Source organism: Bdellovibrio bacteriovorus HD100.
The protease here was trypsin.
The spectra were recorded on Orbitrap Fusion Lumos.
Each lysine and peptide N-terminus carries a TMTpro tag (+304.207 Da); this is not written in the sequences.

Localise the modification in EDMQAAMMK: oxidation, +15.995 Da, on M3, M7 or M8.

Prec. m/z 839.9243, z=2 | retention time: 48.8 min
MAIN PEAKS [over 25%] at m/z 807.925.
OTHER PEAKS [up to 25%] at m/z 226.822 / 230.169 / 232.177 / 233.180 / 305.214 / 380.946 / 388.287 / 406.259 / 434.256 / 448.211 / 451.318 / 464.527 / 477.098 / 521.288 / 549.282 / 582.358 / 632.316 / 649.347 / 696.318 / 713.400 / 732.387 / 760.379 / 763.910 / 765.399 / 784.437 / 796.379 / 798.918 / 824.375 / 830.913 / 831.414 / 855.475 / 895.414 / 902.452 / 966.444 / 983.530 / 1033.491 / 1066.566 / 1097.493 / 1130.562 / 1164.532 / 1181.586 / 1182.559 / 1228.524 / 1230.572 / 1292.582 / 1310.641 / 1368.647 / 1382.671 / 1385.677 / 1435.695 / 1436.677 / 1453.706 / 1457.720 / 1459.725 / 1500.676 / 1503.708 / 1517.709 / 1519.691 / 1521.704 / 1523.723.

Agreement with y3 at 713.400, y4 at 784.437 and y5 at 855.475 is found for M3 but not for M7. The modification must be on M3, not on M8, to fit y2 at 582.358, y3 at 713.400 and y4 at 784.437. The answer is M3, corresponding to EDM[Oxidation]QAAMMK.

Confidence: very strong
Explained peaks: 305.214 is tag ion, 406.259 is a1, 434.256 is b1, 451.318 is y1, 521.288 is a2, 549.282 is b2, 582.358 is y2, 632.316 is b3-CH4SO, 696.318 is b3, 713.400 is y3, 760.379 is b4-CH4SO, 784.437 is y4, 796.379 is a4, 807.925 is p-CH4SO++, 824.375 is b4, 830.913 is p-H2O++, 831.414 is p-NH3++, 855.475 is y5, 895.414 is b5, 902.452 is b6-CH4SO, 966.444 is b6, 983.530 is y6, 1033.491 is b7-CH4SO, 1066.566 is y7-CH4SO, 1097.493 is b7, 1130.562 is y7, 1164.532 is b8-CH4SO, 1181.586 is y8-CH4SO, 1228.524 is b8